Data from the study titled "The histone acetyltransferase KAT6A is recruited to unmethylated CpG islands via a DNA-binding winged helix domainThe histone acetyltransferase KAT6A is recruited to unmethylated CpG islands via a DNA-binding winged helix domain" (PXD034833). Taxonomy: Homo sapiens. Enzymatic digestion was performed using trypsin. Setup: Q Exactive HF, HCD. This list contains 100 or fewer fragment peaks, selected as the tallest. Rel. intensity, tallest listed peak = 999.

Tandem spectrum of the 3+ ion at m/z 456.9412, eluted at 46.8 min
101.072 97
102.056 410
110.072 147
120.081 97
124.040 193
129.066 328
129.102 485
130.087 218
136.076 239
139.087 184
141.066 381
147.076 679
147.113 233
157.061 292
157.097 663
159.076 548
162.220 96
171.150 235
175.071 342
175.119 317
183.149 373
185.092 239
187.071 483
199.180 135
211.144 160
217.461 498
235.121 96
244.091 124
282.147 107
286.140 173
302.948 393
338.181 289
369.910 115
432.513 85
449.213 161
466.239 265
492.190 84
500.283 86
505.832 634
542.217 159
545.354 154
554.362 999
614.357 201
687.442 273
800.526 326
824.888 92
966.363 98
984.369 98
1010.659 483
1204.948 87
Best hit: SSSPPILTKPTLK
P(correct): 99%
Modifications: none; Monoisotopic mass: 1367.8024 Da; Error: -0.5 ppm; Share of listed intensity explained: 40%; Bond coverage: 6 of 12; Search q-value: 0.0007; Species: Homo sapiens
Peak assignments:
554.36: y10^2+
147.08: a2
505.83: y9^2+
129.10: y1-H2O
1010.66: y9
175.07: b2
800.53: y7
157.06: b2-H2O
687.44: y6
147.11: y1
130.09: y1-NH3
545.35: y10-H2O^2+
244.09: b3-H2O
369.91: y10^3+
282.15: int(SPP)